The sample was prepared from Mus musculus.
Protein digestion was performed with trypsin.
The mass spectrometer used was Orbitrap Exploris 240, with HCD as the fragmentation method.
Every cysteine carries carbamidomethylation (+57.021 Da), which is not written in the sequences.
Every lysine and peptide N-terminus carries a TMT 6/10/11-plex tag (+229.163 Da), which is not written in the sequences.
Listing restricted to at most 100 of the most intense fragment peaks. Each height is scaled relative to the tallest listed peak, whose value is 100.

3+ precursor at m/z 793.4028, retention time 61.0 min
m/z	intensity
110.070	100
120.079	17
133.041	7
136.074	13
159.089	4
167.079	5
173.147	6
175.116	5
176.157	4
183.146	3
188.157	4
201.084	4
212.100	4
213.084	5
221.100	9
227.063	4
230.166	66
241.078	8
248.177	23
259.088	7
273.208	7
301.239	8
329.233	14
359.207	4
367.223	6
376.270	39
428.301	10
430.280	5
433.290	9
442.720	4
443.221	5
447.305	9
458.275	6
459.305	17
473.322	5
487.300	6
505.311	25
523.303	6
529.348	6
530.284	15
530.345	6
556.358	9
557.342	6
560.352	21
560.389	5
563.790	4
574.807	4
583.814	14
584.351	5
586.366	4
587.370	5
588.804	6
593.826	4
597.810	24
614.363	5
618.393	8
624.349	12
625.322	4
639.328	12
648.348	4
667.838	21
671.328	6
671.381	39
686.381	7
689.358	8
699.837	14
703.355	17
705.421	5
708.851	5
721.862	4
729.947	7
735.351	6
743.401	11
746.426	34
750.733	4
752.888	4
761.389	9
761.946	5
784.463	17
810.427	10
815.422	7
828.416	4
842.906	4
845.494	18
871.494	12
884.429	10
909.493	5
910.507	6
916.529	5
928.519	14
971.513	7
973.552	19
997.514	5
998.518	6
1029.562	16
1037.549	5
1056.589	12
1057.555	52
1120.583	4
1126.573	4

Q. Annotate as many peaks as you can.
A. 376.270 -> y1 +K | 523.303 -> y2 +M[Oxidation] | 624.349 -> y3 +T | 810.427 -> y4 +W | 909.493 -> y5 +V | 1037.549 -> y7 +GA | 329.233 -> b1 +V | 428.301 -> b2 +V | 556.358 -> b3 +Q | 671.381 -> b4 +D | 784.463 -> b5 +L | 871.494 -> b6 +S | 928.519 -> b7 +G | 1057.555 -> b8 +E | 597.810 -> b9^2 +H | 671.328 -> b10^2 +M[Oxidation] | 699.837 -> b11^2 +G | 735.351 -> b12^2 +A | 459.305 -> y2-CH4SO | 560.352 -> y3-CH4SO | 746.426 -> y4-CH4SO | 845.494 -> y5-CH4SO | 916.529 -> y6-CH4SO | 973.552 -> y7-CH4SO | 1120.583 -> y8-CH4SO | 910.507 -> b7-H2O | 588.804 -> b9-H2O^2 | 301.239 -> a1 | 1029.562 -> a8 | 110.070 -> H immonium | 159.089 -> W immonium | 230.166 -> tag ion

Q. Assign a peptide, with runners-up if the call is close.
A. VVQDLSGEHM[Oxidation]GAVWTM[Oxidation]K, confident

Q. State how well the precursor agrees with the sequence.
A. The calculated m/z is 793.4131, so the error is -13.0 ppm.

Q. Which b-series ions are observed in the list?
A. b1, b2, b3, b4, b5, b6, b7, b8, b9, b10, b11 and b12.

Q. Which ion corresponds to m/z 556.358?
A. mz=556.358; ion=b3; description=the first 3 residues (VVQ), charge 1+